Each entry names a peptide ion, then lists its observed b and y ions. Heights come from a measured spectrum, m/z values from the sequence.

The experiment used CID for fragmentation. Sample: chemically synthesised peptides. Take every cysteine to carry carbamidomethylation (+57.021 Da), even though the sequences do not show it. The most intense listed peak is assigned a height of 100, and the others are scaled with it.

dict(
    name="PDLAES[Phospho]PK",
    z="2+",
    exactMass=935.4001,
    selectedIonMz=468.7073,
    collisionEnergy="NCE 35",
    moz=[213.087, 244.166, 326.171, 397.208, 411.164, 420.181, 526.251, 540.207, 611.244, 724.328, 839.355],
    I=[8, 5, 3, 2, 10, 100, 1, 1, 7, 9, 4],
    label=["b2", "y2", "b3", "b4", "y3", "y7++", "b5", "y4", "y5", "y6", "y7"]
)

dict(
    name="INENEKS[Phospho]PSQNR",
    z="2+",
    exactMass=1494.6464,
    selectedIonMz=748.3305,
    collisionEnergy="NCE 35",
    moz=[228.134, 289.162, 357.177, 417.220, 448.703, 471.220, 504.252, 570.246, 600.262, 601.305, 634.767, 691.788, 728.357, 768.304, 895.356, 896.399, 1025.441, 1139.484, 1207.499, 1321.542],
    I=[2, 5, 6, 4, 2, 3, 5, 6, 30, 100, 9, 12, 31, 12, 4, 13, 2, 4, 4, 1],
    label=["b2", "y2", "b3", "y3", "y7++", "b4", "y4", "y9++", "b5", "y5", "y10++", "y11++", "b6", "y6", "b7", "y7", "y8", "y9", "b10", "b11"]
)

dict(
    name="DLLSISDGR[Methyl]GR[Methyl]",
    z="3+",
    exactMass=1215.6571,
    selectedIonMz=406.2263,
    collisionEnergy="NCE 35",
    moz=[229.118, 237.151, 294.664, 338.180, 342.202, 394.722, 429.234, 438.238, 486.261, 494.780, 551.322],
    I=[18, 4, 2, 7, 11, 15, 3, 59, 5, 100, 1],
    label=["b2", "y4++", "y5++", "y6++", "b3", "y7++", "b4", "y8++", "b9++", "y9++", "y10++"]
)

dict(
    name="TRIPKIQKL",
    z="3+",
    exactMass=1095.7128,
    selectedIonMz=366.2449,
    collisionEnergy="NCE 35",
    moz=[129.582, 130.602, 132.102, 194.631, 234.650, 251.173, 258.156, 260.197, 298.698, 355.240, 371.240, 388.255, 419.269, 420.289, 468.293, 483.316, 498.340, 501.340, 596.388, 629.434, 709.472, 837.531],
    I=[17, 1, 14, 1, 2, 44, 29, 14, 15, 36, 56, 18, 8, 5, 5, 100, 1, 38, 37, 4, 6, 4],
    label=["b2++", "y2++", "y1", "y3++", "b4++", "y4++", "b2", "y2", "b5++", "b6++", "b3", "y3", "b7++", "y7++", "b4", "b8++", "y8++", "y4", "b5", "y5", "b6", "b7"]
)

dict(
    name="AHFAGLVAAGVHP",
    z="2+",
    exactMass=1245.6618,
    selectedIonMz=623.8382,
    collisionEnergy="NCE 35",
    moz=[209.103, 253.130, 276.150, 352.198, 356.172, 384.214, 409.219, 427.209, 446.256, 480.257, 484.230, 519.790, 551.294, 566.307, 588.320, 597.314, 650.362, 696.383, 763.446, 767.420, 820.468, 838.457, 891.505, 895.478, 994.547, 1038.573, 1131.606],
    I=[37, 9, 2, 2, 41, 12, 20, 21, 1, 24, 10, 2, 37, 95, 20, 38, 37, 34, 11, 25, 49, 26, 58, 8, 30, 100, 6],
    label=["b2", "y2", "y6++", "y3", "b3", "b8++", "y4", "b4", "y10++", "y5", "b5", "y11++", "y6", "b12++", "y12++", "b6", "y7", "b7", "y8", "b8", "y9", "b9", "y10", "b10", "b11", "y11", "b12"]
)

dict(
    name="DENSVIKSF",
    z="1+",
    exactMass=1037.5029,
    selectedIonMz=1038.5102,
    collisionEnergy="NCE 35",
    moz=[359.120, 381.213, 446.152, 494.297, 545.220, 593.366, 658.304, 680.398, 786.399, 794.441, 873.431, 923.483],
    I=[7, 26, 11, 30, 26, 11, 36, 5, 7, 13, 100, 24],
    label=["b3", "y3", "b4", "y4", "b5", "y5", "b6", "y6", "b7", "y7", "b8", "y8"]
)

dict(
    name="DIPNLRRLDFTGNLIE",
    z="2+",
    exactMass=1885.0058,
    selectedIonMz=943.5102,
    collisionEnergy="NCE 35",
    moz=[489.796, 547.309, 646.341, 699.878, 756.900, 793.409, 813.442, 829.455, 865.500, 869.984, 885.997, 978.584, 1093.611, 1177.621],
    I=[3, 4, 1, 2, 3, 5, 4, 8, 1, 9, 100, 4, 8, 1],
    label=["b8++", "b9++", "y6", "b12++", "b13++", "y7", "b14++", "y14++", "b7", "b15++", "y15++", "b8", "b9", "y10"]
)

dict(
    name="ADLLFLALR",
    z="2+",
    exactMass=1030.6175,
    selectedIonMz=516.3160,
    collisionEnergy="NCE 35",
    moz=[175.119, 187.071, 288.203, 300.155, 359.240, 366.742, 413.239, 423.284, 472.324, 480.797, 560.308, 619.393, 673.392, 732.477, 744.429, 845.561, 857.513],
    I=[5, 2, 23, 25, 31, 10, 37, 12, 43, 2, 26, 100, 24, 27, 23, 9, 10],
    label=["y1", "b2", "y2", "b3", "y3", "y6++", "b4", "y7++", "y4", "y8++", "b5", "y5", "b6", "y6", "b7", "y7", "b8"]
)